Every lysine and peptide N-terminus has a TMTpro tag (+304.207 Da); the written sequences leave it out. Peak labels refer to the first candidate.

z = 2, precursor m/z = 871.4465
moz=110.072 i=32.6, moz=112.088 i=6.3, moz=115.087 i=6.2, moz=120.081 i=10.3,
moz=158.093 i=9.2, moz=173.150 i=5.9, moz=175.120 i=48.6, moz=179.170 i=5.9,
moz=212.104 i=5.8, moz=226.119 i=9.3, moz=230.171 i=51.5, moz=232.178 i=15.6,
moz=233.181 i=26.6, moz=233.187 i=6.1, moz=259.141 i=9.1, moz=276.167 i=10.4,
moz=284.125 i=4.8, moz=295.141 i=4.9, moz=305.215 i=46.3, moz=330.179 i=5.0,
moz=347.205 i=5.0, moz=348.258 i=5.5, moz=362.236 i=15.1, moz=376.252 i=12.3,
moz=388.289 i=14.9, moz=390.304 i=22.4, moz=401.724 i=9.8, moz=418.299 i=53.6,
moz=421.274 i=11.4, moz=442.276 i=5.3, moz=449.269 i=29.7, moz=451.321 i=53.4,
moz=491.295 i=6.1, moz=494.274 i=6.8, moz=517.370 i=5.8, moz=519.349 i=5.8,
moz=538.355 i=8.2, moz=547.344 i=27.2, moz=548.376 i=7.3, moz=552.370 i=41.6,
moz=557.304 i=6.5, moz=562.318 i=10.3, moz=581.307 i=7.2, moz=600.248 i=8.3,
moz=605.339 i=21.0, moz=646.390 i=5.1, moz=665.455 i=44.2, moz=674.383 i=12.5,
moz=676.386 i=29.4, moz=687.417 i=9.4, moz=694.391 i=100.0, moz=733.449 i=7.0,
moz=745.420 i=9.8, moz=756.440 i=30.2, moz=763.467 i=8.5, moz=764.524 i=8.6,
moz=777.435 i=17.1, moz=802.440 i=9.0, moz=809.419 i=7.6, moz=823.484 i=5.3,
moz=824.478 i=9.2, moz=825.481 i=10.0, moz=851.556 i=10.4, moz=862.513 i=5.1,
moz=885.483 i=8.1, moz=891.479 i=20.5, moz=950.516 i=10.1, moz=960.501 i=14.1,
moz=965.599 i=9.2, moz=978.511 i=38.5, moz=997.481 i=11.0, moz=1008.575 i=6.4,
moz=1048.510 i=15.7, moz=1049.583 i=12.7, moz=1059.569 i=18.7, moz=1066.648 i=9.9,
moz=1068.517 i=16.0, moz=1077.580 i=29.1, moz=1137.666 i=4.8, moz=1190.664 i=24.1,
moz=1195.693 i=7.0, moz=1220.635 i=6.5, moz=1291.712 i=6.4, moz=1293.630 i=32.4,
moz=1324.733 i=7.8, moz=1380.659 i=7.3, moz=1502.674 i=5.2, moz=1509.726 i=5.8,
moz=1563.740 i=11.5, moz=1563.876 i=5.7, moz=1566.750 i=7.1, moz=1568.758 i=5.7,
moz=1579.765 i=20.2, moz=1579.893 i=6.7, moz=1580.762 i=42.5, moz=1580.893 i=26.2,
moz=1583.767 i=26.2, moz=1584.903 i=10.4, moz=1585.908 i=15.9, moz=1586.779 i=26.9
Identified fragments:
175.120,y1
276.167,y2
347.205,y3
494.274,y4
581.307,y5
694.391,y6
809.419,y7
997.481,y9
1068.517,y10
1293.630,y12
1380.659,y13
362.236,b1
449.269,b2
674.383,b4
745.420,b5
802.440,b6
1048.510,b8
158.093,y1-NH3
259.141,y2-NH3
330.179,y3-NH3
676.386,y6-H2O
421.274,a2
646.390,a4
600.248,int(PQAGMD)
112.088,R-NH3 immonium
120.081,F immonium
305.215,tag ion
Proposed peptide: GSPQAGMDLSFATR (90%)
Chemical formula: C68[13C]7H121N19[15N]2O24S; Precursor mass error: -0.3 ppm; Explained intensity: 30%; Backbone bonds with an ion: 12 of 13; Protein: Beta-1-syntrophin (Sntb1, Q99L88); Measured neutral mass: 1740.878 Da; Order taken from the database: P3-Q4

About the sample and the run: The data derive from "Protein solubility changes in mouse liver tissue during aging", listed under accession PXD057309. Derived from Mus musculus. Liver fractions run on short gels, in-gel trypsin digestion, TMT 18-plex labelling, pooled, basic pH reverse-phase offline fractionation, nano C18 acidic LC-MS/MS (90 min) in data-dependent HCD mode. For digestion, trypsin was used. For these measurements the instrument was Orbitrap Exploris 480 and fragmentation was done by HCD.